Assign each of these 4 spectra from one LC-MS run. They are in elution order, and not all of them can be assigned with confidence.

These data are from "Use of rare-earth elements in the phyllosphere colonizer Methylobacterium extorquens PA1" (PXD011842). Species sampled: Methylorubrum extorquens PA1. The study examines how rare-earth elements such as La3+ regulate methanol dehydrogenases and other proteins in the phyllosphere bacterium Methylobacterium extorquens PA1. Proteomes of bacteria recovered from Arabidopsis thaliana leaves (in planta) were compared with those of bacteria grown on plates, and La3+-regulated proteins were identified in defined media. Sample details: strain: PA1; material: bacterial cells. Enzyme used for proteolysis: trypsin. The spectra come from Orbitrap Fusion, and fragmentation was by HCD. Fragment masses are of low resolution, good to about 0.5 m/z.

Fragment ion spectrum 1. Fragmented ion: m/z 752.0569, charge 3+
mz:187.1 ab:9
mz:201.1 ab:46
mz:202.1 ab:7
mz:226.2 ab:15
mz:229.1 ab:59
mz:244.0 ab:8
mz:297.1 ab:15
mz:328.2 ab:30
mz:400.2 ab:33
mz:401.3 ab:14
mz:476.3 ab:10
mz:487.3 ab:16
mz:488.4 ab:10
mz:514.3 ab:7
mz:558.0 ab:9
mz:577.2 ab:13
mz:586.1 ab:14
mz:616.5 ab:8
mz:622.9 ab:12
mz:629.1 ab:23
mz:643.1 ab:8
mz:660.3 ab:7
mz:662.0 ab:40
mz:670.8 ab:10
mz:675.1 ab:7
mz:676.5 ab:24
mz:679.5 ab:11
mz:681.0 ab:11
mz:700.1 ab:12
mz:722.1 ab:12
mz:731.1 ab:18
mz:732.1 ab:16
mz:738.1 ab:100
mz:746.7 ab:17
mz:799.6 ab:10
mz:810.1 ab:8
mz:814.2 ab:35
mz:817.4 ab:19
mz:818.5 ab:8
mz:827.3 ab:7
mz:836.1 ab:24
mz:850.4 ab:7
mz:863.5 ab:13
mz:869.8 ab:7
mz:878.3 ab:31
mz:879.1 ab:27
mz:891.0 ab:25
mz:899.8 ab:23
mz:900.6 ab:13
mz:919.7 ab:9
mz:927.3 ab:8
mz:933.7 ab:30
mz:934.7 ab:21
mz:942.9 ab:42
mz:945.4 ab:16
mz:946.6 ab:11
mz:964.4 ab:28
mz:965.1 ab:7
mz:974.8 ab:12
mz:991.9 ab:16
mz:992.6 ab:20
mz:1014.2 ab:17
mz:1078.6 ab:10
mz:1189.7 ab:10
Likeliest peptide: DLVEGAPKPVKEGATK[+43.0058]DEAEK
Chance of being right: 75%
Close rivals: DLVEGAPKPVKEGATKDEAEK[+43.0058] - 5%
The doubt is over which residue is modified.
Ions assigned, taking the likeliest candidate:
mz:187.1 ab:9 (unknown)
mz:201.1 ab:46 (a2)
mz:202.1 ab:7 (unknown)
mz:226.2 ab:15 (unknown)
mz:229.1 ab:59 (b2)
mz:244.0 ab:8 (unknown)
mz:297.1 ab:15 (unknown)
mz:328.2 ab:30 (b3)
mz:400.2 ab:33 (unknown)
mz:401.3 ab:14 (unknown)
mz:476.3 ab:10 (y4)
mz:487.3 ab:16 (unknown)
mz:488.4 ab:10 (unknown)
mz:514.3 ab:7 (b5)
mz:558.0 ab:9 (unknown)
mz:577.2 ab:13 (unknown)
mz:586.1 ab:14 (unknown)
mz:616.5 ab:8 (unknown)
mz:622.9 ab:12 (unknown)
mz:629.1 ab:23 (unknown)
mz:643.1 ab:8 (unknown)
mz:660.3 ab:7 (unknown)
mz:662.0 ab:40 (unknown)
mz:670.8 ab:10 (unknown)
mz:675.1 ab:7 (unknown)
mz:676.5 ab:24 (unknown)
mz:679.5 ab:11 (unknown)
mz:681.0 ab:11 (unknown)
mz:700.1 ab:12 (unknown)
mz:722.1 ab:12 (unknown)
mz:731.1 ab:18 (unknown)
mz:732.1 ab:16 (unknown)
mz:738.1 ab:100 (b15-H2O^2+)
mz:746.7 ab:17 (unknown)
mz:799.6 ab:10 (unknown)
mz:810.1 ab:8 (unknown)
mz:814.2 ab:35 (unknown)
mz:817.4 ab:19 (unknown)
mz:818.5 ab:8 (unknown)
mz:827.3 ab:7 (unknown)
mz:836.1 ab:24 (unknown)
mz:850.4 ab:7 (unknown)
mz:863.5 ab:13 (y7)
mz:869.8 ab:7 (unknown)
mz:878.3 ab:31 (unknown)
mz:879.1 ab:27 (unknown)
mz:891.0 ab:25 (unknown)
mz:899.8 ab:23 (y17^2+)
mz:900.6 ab:13 (unknown)
mz:919.7 ab:9 (unknown)
mz:927.3 ab:8 (unknown)
mz:933.7 ab:30 (unknown)
mz:934.7 ab:21 (unknown)
mz:942.9 ab:42 (unknown)
mz:945.4 ab:16 (unknown)
mz:946.6 ab:11 (unknown)
mz:964.4 ab:28 (y18^2+)
mz:965.1 ab:7 (unknown)
mz:974.8 ab:12 (unknown)
mz:991.9 ab:16 (unknown)
mz:992.6 ab:20 (unknown)
mz:1014.2 ab:17 (unknown)
mz:1078.6 ab:10 (unknown)
mz:1189.7 ab:10 (unknown)

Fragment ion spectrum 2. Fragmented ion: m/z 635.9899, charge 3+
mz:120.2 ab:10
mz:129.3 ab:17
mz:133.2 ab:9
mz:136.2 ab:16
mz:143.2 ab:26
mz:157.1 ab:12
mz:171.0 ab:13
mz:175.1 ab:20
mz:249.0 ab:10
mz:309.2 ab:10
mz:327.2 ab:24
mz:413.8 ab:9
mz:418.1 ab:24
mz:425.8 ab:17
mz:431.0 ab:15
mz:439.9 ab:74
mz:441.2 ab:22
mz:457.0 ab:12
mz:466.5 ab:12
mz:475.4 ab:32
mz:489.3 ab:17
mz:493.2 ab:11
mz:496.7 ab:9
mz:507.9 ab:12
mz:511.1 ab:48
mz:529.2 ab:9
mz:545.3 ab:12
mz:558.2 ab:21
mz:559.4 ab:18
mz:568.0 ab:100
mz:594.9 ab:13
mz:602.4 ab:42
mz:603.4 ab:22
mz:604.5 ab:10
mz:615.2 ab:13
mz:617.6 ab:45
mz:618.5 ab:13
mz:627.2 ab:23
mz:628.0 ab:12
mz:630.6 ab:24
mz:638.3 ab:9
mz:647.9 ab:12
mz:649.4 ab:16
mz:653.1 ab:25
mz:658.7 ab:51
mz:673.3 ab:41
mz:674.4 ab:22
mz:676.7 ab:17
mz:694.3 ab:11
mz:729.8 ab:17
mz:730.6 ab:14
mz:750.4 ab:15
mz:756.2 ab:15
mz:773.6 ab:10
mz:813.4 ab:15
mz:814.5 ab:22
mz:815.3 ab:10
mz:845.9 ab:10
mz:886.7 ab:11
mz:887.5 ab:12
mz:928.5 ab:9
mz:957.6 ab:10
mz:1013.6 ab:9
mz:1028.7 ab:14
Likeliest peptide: [+27.9949]-EALRDHQAANVALAGGER
Chance of being right: 35%
Ions assigned:
mz:120.2 ab:10 (unknown)
mz:129.3 ab:17 (unknown)
mz:133.2 ab:9 (unknown)
mz:136.2 ab:16 (unknown)
mz:143.2 ab:26 (unknown)
mz:157.1 ab:12 (unknown)
mz:171.0 ab:13 (unknown)
mz:175.1 ab:20 (y1)
mz:249.0 ab:10 (unknown)
mz:309.2 ab:10 (unknown)
mz:327.2 ab:24 (unknown)
mz:413.8 ab:9 (unknown)
mz:418.1 ab:24 (y4)
mz:425.8 ab:17 (unknown)
mz:431.0 ab:15 (unknown)
mz:439.9 ab:74 (b7^2+)
mz:441.2 ab:22 (unknown)
mz:457.0 ab:12 (unknown)
mz:466.5 ab:12 (unknown)
mz:475.4 ab:32 (b8^2+)
mz:489.3 ab:17 (y5)
mz:493.2 ab:11 (unknown)
mz:496.7 ab:9 (unknown)
mz:507.9 ab:12 (unknown)
mz:511.1 ab:48 (b9^2+)
mz:529.2 ab:9 (unknown)
mz:545.3 ab:12 (unknown)
mz:558.2 ab:21 (unknown)
mz:559.4 ab:18 (unknown)
mz:568.0 ab:100 (b10^2+)
mz:594.9 ab:13 (unknown)
mz:602.4 ab:42 (y6)
mz:603.4 ab:22 (y6 isotope)
mz:604.5 ab:10 (unknown)
mz:615.2 ab:13 (unknown)
mz:617.6 ab:45 (b11^2+)
mz:618.5 ab:13 (unknown)
mz:627.2 ab:23 (unknown)
mz:628.0 ab:12 (unknown)
mz:630.6 ab:24 (unknown)
mz:638.3 ab:9 (unknown)
mz:647.9 ab:12 (unknown)
mz:649.4 ab:16 (unknown)
mz:653.1 ab:25 (b12^2+)
mz:658.7 ab:51 (unknown)
mz:673.3 ab:41 (y7)
mz:674.4 ab:22 (y7 isotope)
mz:676.7 ab:17 (unknown)
mz:694.3 ab:11 (unknown)
mz:729.8 ab:17 (unknown)
mz:730.6 ab:14 (unknown)
mz:750.4 ab:15 (b6)
mz:756.2 ab:15 (unknown)
mz:773.6 ab:10 (b15^2+)
mz:813.4 ab:15 (unknown)
mz:814.5 ab:22 (unknown)
mz:815.3 ab:10 (unknown)
mz:845.9 ab:10 (unknown)
mz:886.7 ab:11 (unknown)
mz:887.5 ab:12 (unknown)
mz:928.5 ab:9 (unknown)
mz:957.6 ab:10 (y10)
mz:1013.6 ab:9 (unknown)
mz:1028.7 ab:14 (y11)

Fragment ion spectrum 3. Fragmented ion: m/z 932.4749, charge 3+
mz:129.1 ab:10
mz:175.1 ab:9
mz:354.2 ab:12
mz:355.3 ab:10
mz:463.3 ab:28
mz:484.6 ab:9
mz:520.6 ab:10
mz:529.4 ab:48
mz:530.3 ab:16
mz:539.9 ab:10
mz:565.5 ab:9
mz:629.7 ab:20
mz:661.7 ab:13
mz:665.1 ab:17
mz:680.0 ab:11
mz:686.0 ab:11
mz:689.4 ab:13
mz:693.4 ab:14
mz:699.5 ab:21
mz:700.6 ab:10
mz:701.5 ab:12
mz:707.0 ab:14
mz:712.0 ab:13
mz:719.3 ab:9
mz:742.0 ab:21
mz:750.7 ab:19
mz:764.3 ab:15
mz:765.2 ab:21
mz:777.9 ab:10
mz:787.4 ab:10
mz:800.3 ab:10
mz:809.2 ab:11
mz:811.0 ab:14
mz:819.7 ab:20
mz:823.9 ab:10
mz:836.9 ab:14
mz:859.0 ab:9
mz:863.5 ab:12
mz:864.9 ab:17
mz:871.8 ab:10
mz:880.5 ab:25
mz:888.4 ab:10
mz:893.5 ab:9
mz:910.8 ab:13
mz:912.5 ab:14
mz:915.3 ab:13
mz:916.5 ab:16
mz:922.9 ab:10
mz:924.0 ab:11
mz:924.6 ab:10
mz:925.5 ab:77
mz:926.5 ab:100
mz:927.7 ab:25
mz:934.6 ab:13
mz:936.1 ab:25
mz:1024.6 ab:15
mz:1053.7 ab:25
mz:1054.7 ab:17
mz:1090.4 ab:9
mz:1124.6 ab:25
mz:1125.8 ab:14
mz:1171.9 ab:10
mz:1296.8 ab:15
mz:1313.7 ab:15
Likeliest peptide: unidentified

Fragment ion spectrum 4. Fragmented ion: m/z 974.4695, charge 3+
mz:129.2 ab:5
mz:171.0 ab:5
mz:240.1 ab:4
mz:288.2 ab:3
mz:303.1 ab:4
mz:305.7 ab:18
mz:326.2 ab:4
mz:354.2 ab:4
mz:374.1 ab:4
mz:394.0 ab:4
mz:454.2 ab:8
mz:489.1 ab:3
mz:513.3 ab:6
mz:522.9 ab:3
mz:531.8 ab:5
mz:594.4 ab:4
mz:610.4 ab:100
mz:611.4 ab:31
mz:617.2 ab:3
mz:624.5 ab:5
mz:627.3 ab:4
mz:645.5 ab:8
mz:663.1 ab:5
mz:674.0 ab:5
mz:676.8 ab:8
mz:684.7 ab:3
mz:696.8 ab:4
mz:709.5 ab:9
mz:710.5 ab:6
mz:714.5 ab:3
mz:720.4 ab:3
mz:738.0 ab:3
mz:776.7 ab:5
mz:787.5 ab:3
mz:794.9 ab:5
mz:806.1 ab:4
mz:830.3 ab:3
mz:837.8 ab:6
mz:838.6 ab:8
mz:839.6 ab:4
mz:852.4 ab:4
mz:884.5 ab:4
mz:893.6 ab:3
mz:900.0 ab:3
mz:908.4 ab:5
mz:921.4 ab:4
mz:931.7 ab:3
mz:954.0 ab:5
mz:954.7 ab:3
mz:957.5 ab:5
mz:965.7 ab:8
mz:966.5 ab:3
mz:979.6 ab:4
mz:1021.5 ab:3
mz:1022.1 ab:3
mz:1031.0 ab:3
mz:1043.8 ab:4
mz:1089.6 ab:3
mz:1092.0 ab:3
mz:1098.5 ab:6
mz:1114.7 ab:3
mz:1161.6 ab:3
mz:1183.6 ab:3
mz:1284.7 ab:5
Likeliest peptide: [+57.0215]-VKLDNSADDDDDSAGGPNLQQVPPQLR
Chance of being right: 65%
Ions assigned:
mz:129.2 ab:5 (a1)
mz:171.0 ab:5 (unknown)
mz:240.1 ab:4 (unknown)
mz:288.2 ab:3 (y2)
mz:303.1 ab:4 (unknown)
mz:305.7 ab:18 (y5^2+)
mz:326.2 ab:4 (unknown)
mz:354.2 ab:4 (unknown)
mz:374.1 ab:4 (unknown)
mz:394.0 ab:4 (unknown)
mz:454.2 ab:8 (unknown)
mz:489.1 ab:3 (unknown)
mz:513.3 ab:6 (unknown)
mz:522.9 ab:3 (unknown)
mz:531.8 ab:5 (unknown)
mz:594.4 ab:4 (unknown)
mz:610.4 ab:100 (y5)
mz:611.4 ab:31 (y5 isotope)
mz:617.2 ab:3 (unknown)
mz:624.5 ab:5 (unknown)
mz:627.3 ab:4 (b5)
mz:645.5 ab:8 (y11^2+)
mz:663.1 ab:5 (unknown)
mz:674.0 ab:5 (unknown)
mz:676.8 ab:8 (unknown)
mz:684.7 ab:3 (unknown)
mz:696.8 ab:4 (unknown)
mz:709.5 ab:9 (y6)
mz:710.5 ab:6 (y6 isotope)
mz:714.5 ab:3 (b6)
mz:720.4 ab:3 (unknown)
mz:738.0 ab:3 (y14^2+)
mz:776.7 ab:5 (unknown)
mz:787.5 ab:3 (unknown)
mz:794.9 ab:5 (unknown)
mz:806.1 ab:4 (unknown)
mz:830.3 ab:3 (unknown)
mz:837.8 ab:6 (unknown)
mz:838.6 ab:8 (y16^2+)
mz:839.6 ab:4 (unknown)
mz:852.4 ab:4 (unknown)
mz:884.5 ab:4 (unknown)
mz:893.6 ab:3 (unknown)
mz:900.0 ab:3 (unknown)
mz:908.4 ab:5 (unknown)
mz:921.4 ab:4 (unknown)
mz:931.7 ab:3 (unknown)
mz:954.0 ab:5 (y18^2+)
mz:954.7 ab:3 (unknown)
mz:957.5 ab:5 (unknown)
mz:965.7 ab:8 (y8)
mz:966.5 ab:3 (unknown)
mz:979.6 ab:4 (unknown)
mz:1021.5 ab:3 (unknown)
mz:1022.1 ab:3 (unknown)
mz:1031.0 ab:3 (unknown)
mz:1043.8 ab:4 (unknown)
mz:1089.6 ab:3 (unknown)
mz:1092.0 ab:3 (unknown)
mz:1098.5 ab:6 (unknown)
mz:1114.7 ab:3 (unknown)
mz:1161.6 ab:3 (unknown)
mz:1183.6 ab:3 (unknown)
mz:1284.7 ab:5 (unknown)